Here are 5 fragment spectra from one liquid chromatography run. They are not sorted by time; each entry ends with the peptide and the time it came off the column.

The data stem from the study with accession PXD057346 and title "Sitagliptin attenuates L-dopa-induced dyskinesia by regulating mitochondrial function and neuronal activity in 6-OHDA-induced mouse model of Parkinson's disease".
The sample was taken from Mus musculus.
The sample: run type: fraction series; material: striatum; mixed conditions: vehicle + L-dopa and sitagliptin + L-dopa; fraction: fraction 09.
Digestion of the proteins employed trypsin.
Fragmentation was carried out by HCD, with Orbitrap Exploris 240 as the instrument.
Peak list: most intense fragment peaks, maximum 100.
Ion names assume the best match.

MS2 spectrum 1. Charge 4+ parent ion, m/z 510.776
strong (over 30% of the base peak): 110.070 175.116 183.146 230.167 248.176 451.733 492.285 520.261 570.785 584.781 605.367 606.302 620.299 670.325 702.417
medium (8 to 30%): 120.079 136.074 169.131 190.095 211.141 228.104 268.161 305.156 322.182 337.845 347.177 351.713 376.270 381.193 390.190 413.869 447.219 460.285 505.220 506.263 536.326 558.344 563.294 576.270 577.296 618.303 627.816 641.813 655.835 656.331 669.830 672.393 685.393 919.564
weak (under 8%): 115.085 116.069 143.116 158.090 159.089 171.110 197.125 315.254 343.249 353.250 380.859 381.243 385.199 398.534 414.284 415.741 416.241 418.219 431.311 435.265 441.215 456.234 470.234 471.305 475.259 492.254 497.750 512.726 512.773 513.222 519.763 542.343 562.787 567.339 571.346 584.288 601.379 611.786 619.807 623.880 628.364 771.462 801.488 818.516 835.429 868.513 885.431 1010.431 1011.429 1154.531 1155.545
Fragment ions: 175.116 y1+ +R; 322.182 y2+ +F; 435.265 y3+ +I; 492.285 y4+ +G; 605.367 y5+ +L; 702.417 y6+ +P; 351.713 y6++; 801.488 y7+ +V; 343.249 b1+ +[TMT6plex]-I; 471.305 b2+ +Q; 451.733 b5++ +C[Carbamidomethyl]RD; 520.261 b6++ +H; 347.177 b6+++; 584.781 b7++ +E; 390.190 b7+++; 620.299 b8++ +A; 413.869 b8+++; 669.830 b9++ +V; 158.090 y1-NH3+; 305.156 y2-NH3+; 475.259 y4-NH3+; 685.393 y6-NH3+; 885.431 b5-NH3+; 576.270 b7-NH3++; 611.786 b8-NH3++; 315.254 a1+; 143.116 int. AV-CO; 169.131 int. VP-CO; 171.110 int. AV; 183.146 int. PL-CO; 197.125 int. VP; 211.141 int. PL; 268.161 int. AVP; 381.243 int. AVPL; 110.070 imm. H; 120.079 imm. F; 230.167 tag ion
Top candidate: [TMT6plex]-IQC[Carbamidomethyl]RDHEAVPLGIFR (prob. 99%)
RT: 55.6 min

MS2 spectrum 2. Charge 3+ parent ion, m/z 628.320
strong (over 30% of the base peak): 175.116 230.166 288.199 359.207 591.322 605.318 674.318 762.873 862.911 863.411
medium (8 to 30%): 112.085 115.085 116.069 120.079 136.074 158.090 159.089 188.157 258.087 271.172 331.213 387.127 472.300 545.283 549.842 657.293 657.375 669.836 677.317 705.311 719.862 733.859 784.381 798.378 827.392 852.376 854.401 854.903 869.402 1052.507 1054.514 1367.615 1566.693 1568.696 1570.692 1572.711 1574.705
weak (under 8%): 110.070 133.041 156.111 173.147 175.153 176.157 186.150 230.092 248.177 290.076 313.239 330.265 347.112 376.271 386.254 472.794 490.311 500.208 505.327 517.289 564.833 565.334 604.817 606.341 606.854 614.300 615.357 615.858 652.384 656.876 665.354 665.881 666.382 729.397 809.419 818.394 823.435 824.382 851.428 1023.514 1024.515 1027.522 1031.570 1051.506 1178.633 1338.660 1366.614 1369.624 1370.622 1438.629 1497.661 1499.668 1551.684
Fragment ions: 175.116 y1+ +R; 288.199 y2+ +I; 674.318 y5+ +PC[Carbamidomethyl]E; 1031.570 y6+ +K[TMT6plex]; 1178.633 y7+ +F; 1338.660 y8+ +C[Carbamidomethyl]; 669.836 y8++; 762.873 y9++ +W; 359.207 b1+ +[TMT6plex]-E; 545.283 b2+ +W; 705.311 b3+ +C[Carbamidomethyl]; 852.376 b4+ +F; 605.318 b5++ +K[TMT6plex]; 733.859 b7++ +PC[Carbamidomethyl]; 798.378 b8++ +E; 158.090 y1-NH3+; 271.172 y2-NH3+; 657.293 y5-NH3+; 331.213 a1+; 517.289 a2+; 677.317 a3+; 824.382 a4+; 230.092 int. PC[Carbamidomethyl]-CO; 258.087 int. PC[Carbamidomethyl]; 290.076 int. C[Carbamidomethyl]E; 347.112 int. WC[Carbamidomethyl]; 387.127 int. PC[Carbamidomethyl]E; 500.208 int. PC[Carbamidomethyl]EI; 505.327 int. FK[TMT6plex]; 665.354 int. C[Carbamidomethyl]FK[TMT6plex]; 851.428 int. WC[Carbamidomethyl]FK[TMT6plex]; 112.085 imm. R-NH3; 120.079 imm. F; 133.041 imm. C(cam); 159.089 imm. W; 230.166 tag ion
Top candidate: [TMT6plex]-EWC[Carbamidomethyl]FK[TMT6plex]PC[Carbamidomethyl]EIR (prob. 99%)
RT: 59.8 min

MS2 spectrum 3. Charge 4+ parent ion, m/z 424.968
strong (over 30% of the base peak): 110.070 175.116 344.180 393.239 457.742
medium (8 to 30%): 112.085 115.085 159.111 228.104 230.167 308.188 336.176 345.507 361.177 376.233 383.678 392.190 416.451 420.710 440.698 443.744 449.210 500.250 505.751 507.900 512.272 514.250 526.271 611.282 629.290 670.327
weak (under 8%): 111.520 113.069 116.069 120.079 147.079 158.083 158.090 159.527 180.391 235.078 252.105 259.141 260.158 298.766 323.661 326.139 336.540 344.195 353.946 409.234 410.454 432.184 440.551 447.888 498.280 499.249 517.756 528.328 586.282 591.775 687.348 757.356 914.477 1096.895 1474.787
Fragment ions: 175.116 y1+ +R; 361.177 y3+ +GE; 259.141 y4++ +R; 323.661 y5++ +E; 392.190 y6++ +H; 449.210 y7++ +N; 505.751 y8++ +I; 591.775 y10++ +GD; 687.348 b4+; 344.180 b4++; 914.477 b6+ +IN; 457.742 b6++; 526.271 b7++ +H; 158.090 y1-NH3+; 500.250 y4-NH3+; 629.290 y5-NH3+; 383.678 y6-NH3++; 440.698 y7-NH3++; 498.280 b2-NH3+; 670.327 b4-NH3+; 517.756 b7-NH3++; 420.710 p-NH3++++; 252.105 int. NH; 110.070 imm. H; 112.085 imm. R-NH3; 230.167 tag ion
Top candidate: [TMT6plex]-ERGDINHERGER (prob. 99%)
RT: 20.0 min

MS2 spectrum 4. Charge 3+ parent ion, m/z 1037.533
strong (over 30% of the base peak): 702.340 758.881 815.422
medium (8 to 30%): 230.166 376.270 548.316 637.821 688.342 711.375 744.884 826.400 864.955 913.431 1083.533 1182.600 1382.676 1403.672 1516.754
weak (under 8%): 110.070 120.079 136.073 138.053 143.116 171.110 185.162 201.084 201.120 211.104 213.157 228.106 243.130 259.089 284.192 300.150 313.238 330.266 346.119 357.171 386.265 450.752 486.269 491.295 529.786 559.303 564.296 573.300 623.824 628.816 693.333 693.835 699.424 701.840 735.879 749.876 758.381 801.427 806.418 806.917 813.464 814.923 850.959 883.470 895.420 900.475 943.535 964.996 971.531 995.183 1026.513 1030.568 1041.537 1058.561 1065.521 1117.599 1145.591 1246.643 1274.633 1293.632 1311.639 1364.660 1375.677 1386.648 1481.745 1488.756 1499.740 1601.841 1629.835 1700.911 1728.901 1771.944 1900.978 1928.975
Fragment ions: 376.270 y1+ +K[TMT6plex]; 491.295 y2+ +D; 548.316 y3+ +G; 711.375 y4+ +Y; 826.400 y5+ +D; 913.431 y6+ +S; 1026.513 y7+ +I; 1083.533 y8+ +G; 1182.600 y9+ +V; 1311.639 y10+ +E; 1382.676 y11+ +A; 1481.745 y12+ +V; 386.265 b1+ +[TMT6plex]-R; 699.424 b4+ +LAE; 813.464 b5+ +N; 450.752 b6++ +S; 971.531 b7+ +A; 486.269 b7++; 1058.561 b8+ +S; 529.786 b8++; 1145.591 b9+ +S; 573.300 b9++; 1274.633 b10+ +E; 637.821 b10++; 1403.672 b11+ +E; 702.340 b11++; 1516.754 b12+ +L; 758.881 b12++; 1629.835 b13+ +L; 815.422 b13++; 1728.901 b14+ +V; 864.955 b14++; 900.475 b15++ +A; 1928.975 b16+ +E; 964.996 b16++; 895.420 y6-H2O+; 1065.521 y8-H2O+; 1293.632 y10-H2O+; 1364.660 y11-H2O+; 883.470 b6-NH3+; 1041.537 b8-NH3+; 564.296 b9-H2O++; 628.816 b10-H2O++; 1386.648 b11-NH3+; 693.333 b11-H2O++; 1499.740 b12-NH3+; 749.876 b12-H2O++; 806.418 b13-H2O++; 943.535 a7+; 1030.568 a8+; 1117.599 a9+; 1246.643 a10+; 1375.677 a11+; 1488.756 a12+; 1601.841 a13+; 1700.911 a14+; 1900.978 a16+; 143.116 int. VA-CO; 171.110 int. VA; 185.162 int. LV-CO; 201.084 int. AE; 201.120 int. IS; 213.157 int. LV; 243.130 int. EL; 259.089 int. EE; 284.192 int. LVA; 300.150 int. VAE; 346.119 int. SEE; 357.171 int. AEVG; 136.073 imm. Y; 230.166 tag ion; 693.835 b11-H2O++ iso1; 806.917 b13-H2O++ iso1
Top candidate: [TMT6plex]-RLAENSASSEELLVAEVGISDYGDK[TMT6plex] (prob. 99%)
RT: 84.2 min

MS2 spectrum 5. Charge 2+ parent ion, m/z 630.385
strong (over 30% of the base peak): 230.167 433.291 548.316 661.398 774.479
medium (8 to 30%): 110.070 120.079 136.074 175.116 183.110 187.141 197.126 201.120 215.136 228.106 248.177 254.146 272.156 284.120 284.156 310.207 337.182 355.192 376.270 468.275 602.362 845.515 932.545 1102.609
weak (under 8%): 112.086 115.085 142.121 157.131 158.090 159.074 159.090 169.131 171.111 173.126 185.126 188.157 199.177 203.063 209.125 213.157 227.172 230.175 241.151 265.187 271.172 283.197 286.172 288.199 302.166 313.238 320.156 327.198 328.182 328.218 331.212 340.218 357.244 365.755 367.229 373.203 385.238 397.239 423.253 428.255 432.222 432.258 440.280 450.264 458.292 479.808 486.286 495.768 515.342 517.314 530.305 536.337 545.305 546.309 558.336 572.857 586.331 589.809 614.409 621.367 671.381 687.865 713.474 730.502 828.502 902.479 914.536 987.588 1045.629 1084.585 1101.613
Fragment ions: 376.270 y1+ +K[TMT6plex]; 433.291 y2+ +G; 548.316 y3+ +D; 661.398 y4+ +L; 845.515 y6+ +LA; 530.305 y3-H2O+; 230.167 tag ion
Top candidate: [TMT6plex]-QGLALDGK[TMT6plex] (prob. 90%)
RT: 84.3 min